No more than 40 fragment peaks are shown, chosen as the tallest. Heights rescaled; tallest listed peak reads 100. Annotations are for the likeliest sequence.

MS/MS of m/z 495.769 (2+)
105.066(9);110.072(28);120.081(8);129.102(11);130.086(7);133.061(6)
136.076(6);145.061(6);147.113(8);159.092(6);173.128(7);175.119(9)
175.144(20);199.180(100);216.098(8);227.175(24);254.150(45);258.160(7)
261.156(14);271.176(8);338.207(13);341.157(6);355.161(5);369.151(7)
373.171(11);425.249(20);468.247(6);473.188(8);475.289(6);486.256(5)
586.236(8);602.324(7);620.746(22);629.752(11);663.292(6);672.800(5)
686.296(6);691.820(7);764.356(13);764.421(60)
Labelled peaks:
- 129.10: y1-H2O+
- 130.09: y1-NH3+
- 147.11: y1+
- 199.18: a2+
- 227.18: b2+
- 764.36: y7+
First choice: LLSQEAAMK (good)
Molecular formula: C42H75N11O14S | Matched intensity: 29% | Bonds covered: 2 of 8 | Measured neutral mass: 989.523 Da

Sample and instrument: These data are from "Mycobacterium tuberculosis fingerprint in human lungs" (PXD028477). Organisms in this study: Homo sapiens and Mycobacterium tuberculosis H37Rv. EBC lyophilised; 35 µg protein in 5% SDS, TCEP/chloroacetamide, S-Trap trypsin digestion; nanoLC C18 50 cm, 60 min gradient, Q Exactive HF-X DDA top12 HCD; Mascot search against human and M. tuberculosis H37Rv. Conditions of this sample: material: exhaled breath condensate; extract: total protein, trypsin digest. Peptides were generated by digestion with trypsin. Run on Q Exactive HF-X.